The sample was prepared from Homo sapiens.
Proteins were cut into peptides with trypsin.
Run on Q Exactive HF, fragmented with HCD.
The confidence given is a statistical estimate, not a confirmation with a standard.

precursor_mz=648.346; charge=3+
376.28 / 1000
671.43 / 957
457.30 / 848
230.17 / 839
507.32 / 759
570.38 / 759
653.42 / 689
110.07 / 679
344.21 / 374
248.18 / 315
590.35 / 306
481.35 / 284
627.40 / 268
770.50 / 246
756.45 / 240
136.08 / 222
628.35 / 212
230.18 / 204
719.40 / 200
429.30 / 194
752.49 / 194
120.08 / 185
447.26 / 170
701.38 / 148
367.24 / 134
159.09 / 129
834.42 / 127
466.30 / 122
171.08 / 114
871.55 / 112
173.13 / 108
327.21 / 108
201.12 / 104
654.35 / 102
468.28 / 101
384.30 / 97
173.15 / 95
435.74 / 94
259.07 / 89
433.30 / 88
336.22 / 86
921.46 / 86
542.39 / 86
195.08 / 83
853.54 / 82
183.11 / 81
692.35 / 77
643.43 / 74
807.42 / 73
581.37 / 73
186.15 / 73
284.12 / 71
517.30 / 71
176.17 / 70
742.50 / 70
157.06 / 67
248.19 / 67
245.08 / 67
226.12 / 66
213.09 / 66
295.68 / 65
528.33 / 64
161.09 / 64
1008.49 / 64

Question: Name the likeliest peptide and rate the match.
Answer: [TMT6plex]-NLLTVTSSDEM[Oxidation]MK[TMT6plex]
Match confidence: 98%

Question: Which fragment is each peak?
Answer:
m/z 173.13: internal-TV-CO
m/z 183.11: internal-TV-H2O
m/z 201.12: internal-TV
m/z 230.17: intact tag
m/z 245.08: internal-DE
m/z 344.21: b1
m/z 376.28: y1
m/z 429.30: a2
m/z 457.30: b2
m/z 507.32: y2
m/z 542.39: a3
m/z 570.38: b3
m/z 590.35: y3-CH4SO
m/z 643.43: a4
m/z 653.42: b4-H2O
m/z 654.35: y3
m/z 671.43: b4
m/z 719.40: y4-CH4SO
m/z 742.50: a5
m/z 752.49: b5-H2O
m/z 770.50: b5
m/z 834.42: y5-CH4SO
m/z 853.54: b6-H2O
m/z 871.55: b6
m/z 921.46: y6-CH4SO
m/z 1008.49: y7-CH4SO

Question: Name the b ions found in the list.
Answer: b1, b2, b3, b4, b5 and b6.

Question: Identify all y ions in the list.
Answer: y1, y2 and y3.

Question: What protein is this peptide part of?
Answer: DNA-dependent protein kinase catalytic subunit (PRKDC, P78527), residues 869 to 881.